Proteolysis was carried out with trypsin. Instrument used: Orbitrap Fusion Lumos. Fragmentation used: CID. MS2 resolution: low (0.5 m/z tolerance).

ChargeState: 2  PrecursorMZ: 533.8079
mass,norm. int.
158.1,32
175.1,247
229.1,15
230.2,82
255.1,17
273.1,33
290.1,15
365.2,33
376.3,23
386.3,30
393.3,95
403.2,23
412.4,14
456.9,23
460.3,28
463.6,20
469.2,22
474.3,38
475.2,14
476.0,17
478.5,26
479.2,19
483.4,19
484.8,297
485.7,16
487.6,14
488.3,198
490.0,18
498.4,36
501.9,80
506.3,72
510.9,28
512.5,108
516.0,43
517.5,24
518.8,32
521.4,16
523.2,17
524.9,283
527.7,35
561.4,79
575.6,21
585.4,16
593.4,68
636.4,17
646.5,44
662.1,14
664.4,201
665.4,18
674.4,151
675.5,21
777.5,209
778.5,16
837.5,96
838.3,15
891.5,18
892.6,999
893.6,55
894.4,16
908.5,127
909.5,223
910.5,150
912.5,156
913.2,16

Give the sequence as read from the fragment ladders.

Precursor (2+) at m/z 533.8079: neutral mass 1065.601 Da.

y series, read from the C-terminus, starting from water plus a proton (19.018):
y1 175.1: +156.1 = R
y3 403.2: +228.1 = a gap consistent with D + L/I, or E + V, or M + P, or N + N
y4 474.3: +71.1 = A
y5 561.4: +87.1 = S
y6 674.4: +113.0 = L/I
MH+ exceeds the last y ion by 392.2, corresponding to Y with the terminal +229.16

Stepping through the b ions from the N-terminus, beginning from a proton (1.007):
b1 393.3: +392.3 = Y with the terminal +229.16
b2 506.3: +113.0 = L/I
b3 593.4: +87.1 = S
b4 664.4: +71.0 = A
b5 777.5: +113.1 = L/I
b6 892.6: +115.1 = D
Delta (MH+ - H2O - last b): 156.0 = R

We match the spectrum to (+229.16)-YLSALDR, calculated mass 1065.602 Da. Note that the steps do not separate L from I.

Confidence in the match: 99%
Annotated peaks: b6 (892.6), precursor-H2O²⁺ (524.9), y1 (175.1), b5 (777.5), b4 (664.4), b2-H2O (488.3), y6 (674.4), b1 (393.3), y5 (561.4), b2 (506.3), b3 (593.4), b6+i (893.6), b4-H2O (646.5), y4 (474.3), y2-NH3 (273.1), a1 (365.2), y1-NH3 (158.1), y3-NH3 (386.3), a2 (478.5), y3 (403.2), y6+i (675.5), b4+i (665.4), b5+i (778.5), y4+i (475.2)